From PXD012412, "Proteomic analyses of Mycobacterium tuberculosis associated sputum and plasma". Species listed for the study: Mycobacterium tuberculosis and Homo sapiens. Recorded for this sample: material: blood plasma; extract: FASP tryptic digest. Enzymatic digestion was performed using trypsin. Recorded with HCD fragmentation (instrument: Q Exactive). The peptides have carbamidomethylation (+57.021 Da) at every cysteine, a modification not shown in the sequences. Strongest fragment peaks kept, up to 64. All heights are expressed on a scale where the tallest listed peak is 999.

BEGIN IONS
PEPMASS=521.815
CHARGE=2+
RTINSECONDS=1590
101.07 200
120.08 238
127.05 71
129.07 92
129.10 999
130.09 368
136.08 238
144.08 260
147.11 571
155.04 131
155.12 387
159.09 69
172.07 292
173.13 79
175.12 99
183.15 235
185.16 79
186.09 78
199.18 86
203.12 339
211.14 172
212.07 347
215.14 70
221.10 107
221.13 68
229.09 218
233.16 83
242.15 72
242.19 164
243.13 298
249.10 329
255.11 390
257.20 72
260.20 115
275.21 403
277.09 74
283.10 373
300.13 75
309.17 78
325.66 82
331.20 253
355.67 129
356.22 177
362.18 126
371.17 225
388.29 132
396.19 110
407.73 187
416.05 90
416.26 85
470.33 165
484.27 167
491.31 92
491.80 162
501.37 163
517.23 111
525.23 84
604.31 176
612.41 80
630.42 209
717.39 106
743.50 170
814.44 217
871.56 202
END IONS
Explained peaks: y1 +K = 147.11 | y2 +K = 275.21 | y3 +I = 388.29 | y4 +L = 501.37 | y5 +E = 630.42 | y6 +L = 743.50 | y8 +GA = 871.56 | b1 +[Carbamyl]-Q = 172.07 | b2 +G = 229.09 | b3 +A = 300.13 | y1-H2O = 129.10 | y1-NH3 = 130.09 | y2-H2O = 257.20 | y5-H2O = 612.41 | b2-NH3 = 212.07 | b3-NH3 = 283.10 | b4-NH3 = 396.19 | b5-NH3 = 525.23 | a1 = 144.08 | int(GAL) = 242.15 | int(LEL) = 356.22 | immonium Q = 101.07
Proposed peptide: [Carbamyl]-QGALELIKK (prob. 65%)